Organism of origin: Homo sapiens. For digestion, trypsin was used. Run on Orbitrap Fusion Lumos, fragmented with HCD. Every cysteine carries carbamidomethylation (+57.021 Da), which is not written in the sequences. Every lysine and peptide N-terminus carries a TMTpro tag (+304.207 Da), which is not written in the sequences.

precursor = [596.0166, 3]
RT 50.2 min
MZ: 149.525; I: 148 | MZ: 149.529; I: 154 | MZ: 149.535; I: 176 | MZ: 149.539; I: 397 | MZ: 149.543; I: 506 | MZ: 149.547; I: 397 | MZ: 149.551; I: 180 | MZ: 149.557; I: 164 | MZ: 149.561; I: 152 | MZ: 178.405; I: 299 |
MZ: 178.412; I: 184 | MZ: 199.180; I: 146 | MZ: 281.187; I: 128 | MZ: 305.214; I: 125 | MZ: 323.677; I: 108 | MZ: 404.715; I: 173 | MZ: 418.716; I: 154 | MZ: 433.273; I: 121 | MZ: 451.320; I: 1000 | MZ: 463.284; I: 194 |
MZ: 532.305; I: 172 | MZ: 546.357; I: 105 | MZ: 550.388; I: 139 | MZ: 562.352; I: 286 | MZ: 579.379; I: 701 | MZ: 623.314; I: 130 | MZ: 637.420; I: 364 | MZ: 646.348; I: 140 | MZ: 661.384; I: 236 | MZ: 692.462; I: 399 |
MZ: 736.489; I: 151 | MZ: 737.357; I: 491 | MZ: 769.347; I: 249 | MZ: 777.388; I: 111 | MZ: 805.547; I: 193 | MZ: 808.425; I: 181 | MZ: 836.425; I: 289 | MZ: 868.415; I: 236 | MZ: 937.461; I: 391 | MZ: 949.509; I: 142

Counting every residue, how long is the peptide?
Number of residues: 10.

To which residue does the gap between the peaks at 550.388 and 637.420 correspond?
The gap amounts to 87.032; the matching residue is serine (S) at residue mass 87.032.

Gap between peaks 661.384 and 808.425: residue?
The separation is 147.041, consistent with methionine (M) with oxidation at residue mass 147.035.

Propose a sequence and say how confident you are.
{"QLDM[Oxidation]ELVSVK": "99%"}

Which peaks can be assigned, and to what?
{"451.32": "y1", "937.46": "b5", "637.42": "y3", "661.38": "b3", "808.43": "b4", "736.49": "y4", "550.39": "y2", "305.21": "whole tag", "433.27": "b1", "546.36": "b2"}

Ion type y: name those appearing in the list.
y1, y2, y3 and y4.